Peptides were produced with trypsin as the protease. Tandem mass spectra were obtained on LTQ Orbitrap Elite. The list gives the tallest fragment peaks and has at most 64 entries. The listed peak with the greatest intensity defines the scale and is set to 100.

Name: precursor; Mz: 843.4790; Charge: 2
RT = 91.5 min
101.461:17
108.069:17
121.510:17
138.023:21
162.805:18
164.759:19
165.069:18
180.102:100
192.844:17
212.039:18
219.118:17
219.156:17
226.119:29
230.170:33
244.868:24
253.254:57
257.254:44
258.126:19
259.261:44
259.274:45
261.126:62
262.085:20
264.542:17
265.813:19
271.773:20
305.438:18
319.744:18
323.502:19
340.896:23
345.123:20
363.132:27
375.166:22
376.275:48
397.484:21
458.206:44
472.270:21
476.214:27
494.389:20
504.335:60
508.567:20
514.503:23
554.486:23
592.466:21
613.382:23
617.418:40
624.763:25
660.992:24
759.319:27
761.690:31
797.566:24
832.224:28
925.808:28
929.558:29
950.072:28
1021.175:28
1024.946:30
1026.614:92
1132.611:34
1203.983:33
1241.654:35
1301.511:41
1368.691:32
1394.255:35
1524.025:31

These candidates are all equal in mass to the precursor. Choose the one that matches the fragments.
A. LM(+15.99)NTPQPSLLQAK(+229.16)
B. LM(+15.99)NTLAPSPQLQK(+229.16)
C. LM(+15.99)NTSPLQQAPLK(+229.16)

B, namely LM(+15.99)NTLAPSPQLQK(+229.16).

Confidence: near certain, 99%
Peak assignments:
230.170 → intact tag
261.126 → b2
345.123 → int. M(+15.99)NT-H2O
363.132 → int. M(+15.99)NT
375.166 → b3
376.275 → y1
458.206 → b4-H2O
476.214 → b4
504.335 → y2
617.418 → y3
929.558 → y6
1026.614 → y7